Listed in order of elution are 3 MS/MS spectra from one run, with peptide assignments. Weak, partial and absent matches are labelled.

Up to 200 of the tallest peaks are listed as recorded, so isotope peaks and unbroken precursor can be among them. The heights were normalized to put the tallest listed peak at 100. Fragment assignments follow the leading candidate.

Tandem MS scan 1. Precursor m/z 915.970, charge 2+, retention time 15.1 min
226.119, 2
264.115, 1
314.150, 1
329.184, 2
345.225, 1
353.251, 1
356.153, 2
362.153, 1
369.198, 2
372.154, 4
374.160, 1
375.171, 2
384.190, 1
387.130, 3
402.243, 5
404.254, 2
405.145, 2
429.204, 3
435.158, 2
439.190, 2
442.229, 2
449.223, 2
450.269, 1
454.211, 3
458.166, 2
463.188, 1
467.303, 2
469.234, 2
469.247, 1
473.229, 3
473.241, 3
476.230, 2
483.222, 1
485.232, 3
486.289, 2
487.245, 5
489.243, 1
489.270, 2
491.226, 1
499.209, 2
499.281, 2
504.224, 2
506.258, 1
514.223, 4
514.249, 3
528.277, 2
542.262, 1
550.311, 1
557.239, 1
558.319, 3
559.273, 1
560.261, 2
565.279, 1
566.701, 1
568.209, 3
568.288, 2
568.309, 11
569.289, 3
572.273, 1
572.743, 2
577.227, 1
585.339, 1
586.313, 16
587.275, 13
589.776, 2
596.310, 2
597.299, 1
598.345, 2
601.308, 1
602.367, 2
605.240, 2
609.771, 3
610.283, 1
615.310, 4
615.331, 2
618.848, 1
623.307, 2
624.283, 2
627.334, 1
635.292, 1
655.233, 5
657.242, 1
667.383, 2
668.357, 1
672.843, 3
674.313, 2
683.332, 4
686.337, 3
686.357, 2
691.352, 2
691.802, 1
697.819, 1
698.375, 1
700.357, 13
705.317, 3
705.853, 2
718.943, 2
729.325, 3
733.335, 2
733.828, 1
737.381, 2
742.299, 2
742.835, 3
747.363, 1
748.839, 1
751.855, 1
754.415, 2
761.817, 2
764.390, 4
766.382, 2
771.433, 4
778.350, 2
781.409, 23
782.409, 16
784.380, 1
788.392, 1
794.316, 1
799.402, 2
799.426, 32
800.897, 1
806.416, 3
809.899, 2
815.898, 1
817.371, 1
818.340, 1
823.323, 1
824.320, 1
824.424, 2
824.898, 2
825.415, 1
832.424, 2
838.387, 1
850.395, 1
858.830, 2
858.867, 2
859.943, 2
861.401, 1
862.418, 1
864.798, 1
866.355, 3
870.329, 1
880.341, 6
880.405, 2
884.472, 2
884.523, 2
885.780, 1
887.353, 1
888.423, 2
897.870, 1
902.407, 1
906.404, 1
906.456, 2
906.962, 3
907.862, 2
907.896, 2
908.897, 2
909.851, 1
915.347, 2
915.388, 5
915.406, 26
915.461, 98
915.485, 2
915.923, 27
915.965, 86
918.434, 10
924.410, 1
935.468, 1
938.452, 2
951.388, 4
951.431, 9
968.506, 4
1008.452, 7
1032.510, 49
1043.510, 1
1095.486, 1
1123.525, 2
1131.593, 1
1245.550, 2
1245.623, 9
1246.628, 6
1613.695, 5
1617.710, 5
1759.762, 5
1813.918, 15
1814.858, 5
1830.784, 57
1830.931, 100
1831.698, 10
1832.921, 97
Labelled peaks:
y3 345.23
y4 402.24
y5 489.27
y6 602.37
y8 806.42
y9 935.47
y10 1032.51
y11 1131.59
y12 1245.62
y12++ 623.31
y13++ 672.84
b5 487.25
b6 586.31
b7 700.36
b8 799.43
y6-NH3 585.34
y8-H2O 788.39
y9-NH3 918.43
y10-CH4SO 968.51
b5-H2O 469.23
b6-H2O 568.31
b6-NH3 569.29
b7-NH3 683.33
b8-H2O 781.41
a6 558.32
a8 771.43
precursor-H2O++ 906.96
precursor++ 915.97
precursor 1830.93
internal NTVN 429.20
b8-H2O 13C 782.41
y12 13C 1246.63
Match: IASNTVNVPEGM[Oxidation]LSGAVR
Match probability: 45%
Also possible: IASNTVNVPEGM[Oxidation]ISGAVR (45%)
I/L variants: identical fragment masses.

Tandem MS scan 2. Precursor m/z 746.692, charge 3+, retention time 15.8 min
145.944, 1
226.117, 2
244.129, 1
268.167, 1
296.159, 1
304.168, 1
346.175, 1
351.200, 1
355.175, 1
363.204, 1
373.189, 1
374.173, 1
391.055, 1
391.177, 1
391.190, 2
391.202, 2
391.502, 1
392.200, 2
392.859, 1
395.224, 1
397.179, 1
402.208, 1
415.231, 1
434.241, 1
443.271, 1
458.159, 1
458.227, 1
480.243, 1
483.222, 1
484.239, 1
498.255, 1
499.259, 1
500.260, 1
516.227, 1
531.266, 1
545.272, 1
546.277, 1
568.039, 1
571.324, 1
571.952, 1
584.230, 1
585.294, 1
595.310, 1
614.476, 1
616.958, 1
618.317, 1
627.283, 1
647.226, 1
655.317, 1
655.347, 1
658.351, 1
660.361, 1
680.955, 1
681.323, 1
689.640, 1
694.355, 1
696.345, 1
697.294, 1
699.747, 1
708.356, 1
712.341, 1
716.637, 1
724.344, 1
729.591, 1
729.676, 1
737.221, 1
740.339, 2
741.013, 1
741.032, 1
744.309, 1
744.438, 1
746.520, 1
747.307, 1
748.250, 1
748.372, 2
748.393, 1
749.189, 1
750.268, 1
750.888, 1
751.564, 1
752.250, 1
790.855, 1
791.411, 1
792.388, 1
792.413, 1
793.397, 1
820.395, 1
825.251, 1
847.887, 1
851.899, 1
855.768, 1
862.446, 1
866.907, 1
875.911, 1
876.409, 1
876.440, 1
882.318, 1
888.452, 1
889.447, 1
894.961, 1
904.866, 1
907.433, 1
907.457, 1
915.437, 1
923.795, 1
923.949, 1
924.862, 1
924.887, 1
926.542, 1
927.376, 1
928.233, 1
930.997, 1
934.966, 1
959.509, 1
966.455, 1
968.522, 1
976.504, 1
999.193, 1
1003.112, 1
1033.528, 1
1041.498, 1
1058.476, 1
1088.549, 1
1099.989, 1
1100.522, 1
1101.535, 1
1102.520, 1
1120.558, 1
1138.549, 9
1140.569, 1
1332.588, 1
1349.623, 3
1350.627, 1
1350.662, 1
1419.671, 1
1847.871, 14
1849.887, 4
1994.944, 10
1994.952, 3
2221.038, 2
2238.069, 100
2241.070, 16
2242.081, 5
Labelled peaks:
y4 484.24
y7 791.41
y9 1041.50
y10 1138.55
y11++ 627.28
y13++ 740.34
y14++ 790.86
y16++ 875.91
y17 1847.87
y18 1994.95
b2 244.13
b3 391.20
b5 545.27
b6 658.35
b8 888.45
b10 1100.52
b13++ 724.34
y10-H2O 1120.56
y16-H2O++ 866.91
y17-H2O++ 915.44
b2-H2O 226.12
b3-H2O 373.19
b3-NH3 374.17
a3 363.20
precursor-NH3+++ 741.01
precursor 2238.07
b5 13C 546.28
y16++ 13C 876.41
b10 13C 1101.54
Match: DKFPGLTEPDPSYHGLSYSK
Match probability: 90%
Also possible: -
Calculated mass: 2237.0641 Da

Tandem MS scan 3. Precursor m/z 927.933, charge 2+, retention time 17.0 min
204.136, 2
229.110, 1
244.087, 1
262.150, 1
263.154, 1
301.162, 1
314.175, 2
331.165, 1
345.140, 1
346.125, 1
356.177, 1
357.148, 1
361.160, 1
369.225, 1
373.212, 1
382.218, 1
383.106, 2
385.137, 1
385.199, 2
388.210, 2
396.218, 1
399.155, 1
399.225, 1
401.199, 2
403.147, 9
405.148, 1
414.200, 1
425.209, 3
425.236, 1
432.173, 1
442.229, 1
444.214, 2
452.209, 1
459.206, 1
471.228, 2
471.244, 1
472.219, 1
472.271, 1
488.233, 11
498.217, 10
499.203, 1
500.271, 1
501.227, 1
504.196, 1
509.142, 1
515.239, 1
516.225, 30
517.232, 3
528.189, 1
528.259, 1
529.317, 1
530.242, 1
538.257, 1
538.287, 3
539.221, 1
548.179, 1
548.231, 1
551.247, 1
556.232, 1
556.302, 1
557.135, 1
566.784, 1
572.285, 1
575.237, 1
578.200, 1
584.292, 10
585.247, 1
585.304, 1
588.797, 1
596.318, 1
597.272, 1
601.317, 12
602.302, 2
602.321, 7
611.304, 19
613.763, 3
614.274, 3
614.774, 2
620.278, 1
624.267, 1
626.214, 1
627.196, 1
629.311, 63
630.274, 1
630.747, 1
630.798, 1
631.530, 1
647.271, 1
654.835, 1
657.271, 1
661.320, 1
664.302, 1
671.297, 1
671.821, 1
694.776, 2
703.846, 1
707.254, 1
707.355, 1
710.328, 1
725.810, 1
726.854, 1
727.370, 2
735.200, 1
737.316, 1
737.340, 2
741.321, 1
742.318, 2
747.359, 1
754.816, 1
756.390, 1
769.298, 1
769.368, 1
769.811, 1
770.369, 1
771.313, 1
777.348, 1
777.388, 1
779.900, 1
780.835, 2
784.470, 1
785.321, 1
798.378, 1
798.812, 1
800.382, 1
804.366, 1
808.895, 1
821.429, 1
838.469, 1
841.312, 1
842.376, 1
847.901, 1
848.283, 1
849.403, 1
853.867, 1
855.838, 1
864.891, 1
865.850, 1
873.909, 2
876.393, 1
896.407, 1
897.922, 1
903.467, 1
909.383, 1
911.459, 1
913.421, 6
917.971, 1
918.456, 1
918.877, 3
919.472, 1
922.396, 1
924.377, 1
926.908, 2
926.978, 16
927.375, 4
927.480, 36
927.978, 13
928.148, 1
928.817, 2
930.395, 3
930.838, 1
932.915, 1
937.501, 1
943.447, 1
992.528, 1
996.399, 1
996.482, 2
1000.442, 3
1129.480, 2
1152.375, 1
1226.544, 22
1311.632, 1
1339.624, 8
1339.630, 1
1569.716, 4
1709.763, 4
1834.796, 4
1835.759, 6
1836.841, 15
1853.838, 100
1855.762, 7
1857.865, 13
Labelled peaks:
y2 262.15
y3 425.21
y4 538.29
y8 913.42
y9 1000.44
y10 1129.48
y11 1226.54
y11++ 613.76
y12 1339.62
y13++ 726.85
b4 403.15
b5 516.23
b6 629.31
y8-NH3 896.41
y12-H2O++ 661.32
b4-H2O 385.14
b5-H2O 498.22
b6-H2O 611.30
a5 488.23
a6 601.32
internal ESGA 345.14
internal TED 346.13
internal TEDI 459.21
internal EDIL 471.24
b5 13C 517.23
a6 13C 602.32
Match: GTEDILPESGASC[Carbamidomethyl]LYSR
Match probability: 98%
Also possible: -
Calculated mass: 1853.8465 Da

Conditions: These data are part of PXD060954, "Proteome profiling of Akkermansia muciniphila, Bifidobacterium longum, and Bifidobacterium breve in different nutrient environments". The analysed material came from Akkermansia muciniphila ATCC BAA-835. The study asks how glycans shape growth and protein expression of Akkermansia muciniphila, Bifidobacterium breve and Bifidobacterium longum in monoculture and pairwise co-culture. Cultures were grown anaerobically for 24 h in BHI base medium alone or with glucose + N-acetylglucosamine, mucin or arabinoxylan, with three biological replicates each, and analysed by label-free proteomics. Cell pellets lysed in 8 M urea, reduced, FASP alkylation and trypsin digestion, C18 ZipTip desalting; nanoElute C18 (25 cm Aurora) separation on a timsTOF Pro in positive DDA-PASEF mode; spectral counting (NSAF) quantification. Sample details: strain: ATCC BAA-835; treatment: monoculture; medium: BHI base medium; material: cell pellet; time: 24 h. Enzyme used for proteolysis: trypsin. Acquisition was done on timsTOF Pro.